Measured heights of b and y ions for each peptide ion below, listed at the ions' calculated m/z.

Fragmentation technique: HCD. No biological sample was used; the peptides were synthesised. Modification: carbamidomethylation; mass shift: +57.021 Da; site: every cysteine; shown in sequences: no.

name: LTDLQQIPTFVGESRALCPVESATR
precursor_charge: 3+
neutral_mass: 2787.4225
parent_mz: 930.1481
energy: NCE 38
x: [988.997,330.166,175.119,434.236,673.846,443.250,759.400,766.878,919.430,816.412,1103.551,1173.597,940.470,215.139,276.167,1032.514,571.309,563.278,889.946,630.330,552.279,738.367,699.367]
rel_int: [100,43,42,34,29,26,20,15,12,12,11,11,9,8,7,6,6,6,6,5,3,3,3]
ann: ["y18++","b3","y1","y4","y12++","b4","y7","y14++","y8","y15++","y10","y21++","y17++","b2","y2","y9","b5","y5","y16++","y11++","y10++","y13++","b6"]

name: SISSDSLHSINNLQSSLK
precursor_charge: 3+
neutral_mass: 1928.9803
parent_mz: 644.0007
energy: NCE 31
x: [865.439,201.123,620.836,1103.605,821.923,903.489,434.261,147.113,720.894,1240.664,778.407,1016.573,562.320,789.446,827.389,675.404,288.155,260.197,347.229,677.378,490.214,892.445,375.187]
rel_int: [100,30,15,12,10,9,8,7,7,6,6,5,5,3,3,3,3,3,3,2,2,1,1]
ann: ["y16++","b2","y11++","y10","y15++","y8","y4","y1","y13++","y11","y14++","y9","y5","y7","b8","y6","b3","y2","y3","y12++","b5","b17++","b4"]

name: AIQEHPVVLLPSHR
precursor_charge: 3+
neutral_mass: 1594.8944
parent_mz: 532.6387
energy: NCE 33
x: [496.263,248.635,874.478,987.562,1017.620,175.119,609.347,579.289,722.431,185.128,399.210,775.410,706.394,821.499,577.843,676.341,305.177,1100.646,437.743,312.178,388.208,313.187,509.314,494.285,920.568,442.230,762.936,642.365,642.869,1154.679]
rel_int: [100,26,25,22,15,14,14,11,10,9,9,9,6,5,4,3,3,3,3,2,2,2,2,2,2,1,1,1,1,1]
ann: ["y4","y4++","b8","b9","y9","y1","y5","b5","y6","b2","y3","b7","y12++","y7","y10++","b6","y5++","b10","b8++","y2","b7++","b3","y9++","b9++","y8","b4","y13++","y11++","b12++","y10"]

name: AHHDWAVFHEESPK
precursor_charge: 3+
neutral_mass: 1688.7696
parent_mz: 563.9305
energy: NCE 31
x: [209.103,741.344,726.342,873.410,718.306,589.283,363.674,244.166,817.374,437.209,331.198,359.656,672.815,460.240,1229.595,972.479,723.813,461.189,1043.516,647.268,346.162,680.297,964.442,615.776,147.113,324.138,409.191,1344.622,551.254,486.743,615.301,522.261,482.725,809.873,231.098,772.339]
rel_int: [100,73,42,38,31,30,30,28,19,19,15,15,14,13,13,12,12,12,12,11,11,10,9,9,8,8,8,7,6,6,6,5,2,1,1,1]
ann: ["b2","y12++","y6","y7","b6","y5","y6++","y2","b7","y7++","y3","b6++","y11++","y4","y10","y8","b12++","b4","y9","b5","b3","b11++","b8","b10++","y1","b5++","b7++","y11","b9++","y8++","y10++","y9++","b8++","y13++","b4++","b13++"]

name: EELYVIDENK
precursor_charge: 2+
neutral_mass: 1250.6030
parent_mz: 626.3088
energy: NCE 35
x: [259.092,618.309,147.113,717.378,505.225,880.441,372.177,261.156,390.198,993.525]
rel_int: [100,95,70,68,62,48,45,44,26,22]
ann: ["b2","y5","y1","y6","y4","y7","b3","y2","y3","y8"]

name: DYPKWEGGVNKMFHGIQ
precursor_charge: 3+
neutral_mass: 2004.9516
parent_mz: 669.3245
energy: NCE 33
x: [147.076,454.241,864.438,751.864,279.098,260.160,732.350,601.309,815.912,974.488,159.095,594.303,860.445,658.824,487.747,317.182,873.906,1187.599,637.812,430.726,690.325,933.410,819.367,930.448,845.396,376.150,776.866,1274.616,703.332,1032.479,1146.521,537.282,1316.642,504.245,366.679]
rel_int: [100,19,19,15,15,14,12,12,10,8,7,7,6,6,5,5,4,4,4,3,3,3,3,2,2,2,2,2,2,2,2,1,1,1,1]
ann: ["y1","y4","y15++","y13++","b2","y2","y6","y5","y14++","y8","Imm-W","y11++","y7","y12++","y8++","y3","b15++","y11","b11++","y7++","b5","b8","b6","b16++","b14++","b3","b13++","b11","b12++","b9","b10","y9++","y12","b4","y6++"]

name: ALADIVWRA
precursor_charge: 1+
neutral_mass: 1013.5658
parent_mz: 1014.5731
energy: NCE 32
x: [644.388,943.536,371.193,484.277,925.525,583.345,432.235,185.128,531.304,759.415,246.156]
rel_int: [100,66,45,22,15,12,9,7,5,5,5]
ann: ["y5","y8","b4","b5","b8","b6","y3","b2","y4","y6","y2"]